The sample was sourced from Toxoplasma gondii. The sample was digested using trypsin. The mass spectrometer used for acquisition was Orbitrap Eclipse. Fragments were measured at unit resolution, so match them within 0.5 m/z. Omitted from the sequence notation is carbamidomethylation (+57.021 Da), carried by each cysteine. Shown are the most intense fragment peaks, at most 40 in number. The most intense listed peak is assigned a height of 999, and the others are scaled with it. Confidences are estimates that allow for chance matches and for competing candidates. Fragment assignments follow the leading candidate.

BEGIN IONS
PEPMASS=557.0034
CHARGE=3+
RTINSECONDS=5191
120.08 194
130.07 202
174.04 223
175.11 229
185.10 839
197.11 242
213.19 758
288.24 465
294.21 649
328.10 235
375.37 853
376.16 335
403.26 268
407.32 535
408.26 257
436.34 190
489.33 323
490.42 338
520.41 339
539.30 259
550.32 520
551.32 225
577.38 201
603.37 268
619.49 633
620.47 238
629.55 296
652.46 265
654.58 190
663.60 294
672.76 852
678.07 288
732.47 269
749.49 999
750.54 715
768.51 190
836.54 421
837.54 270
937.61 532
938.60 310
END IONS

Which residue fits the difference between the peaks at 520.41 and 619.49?
The spacing of 99.08 matches valine (V), whose residue mass is 99.07.

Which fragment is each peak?
y_6 749.49, y_6^2 375.37, y_12^2 672.76, a_2 185.10, b_2 213.19, b_6 619.49, y_8 937.61, y_7 836.54, b_5 520.41, y_4 489.33, y_8 M+1 938.60, y_12-H2O^2 663.60, y_7 M+1 837.54, b_7 or y_6-NH3 732.47, y_5 652.46, b_6 M+1 620.47, y_1-NH3 130.07

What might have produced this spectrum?
IVLPPVITSPYLQTK (prob. 0.99)

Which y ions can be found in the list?
y4, y5, y6, y7, y8 and y12.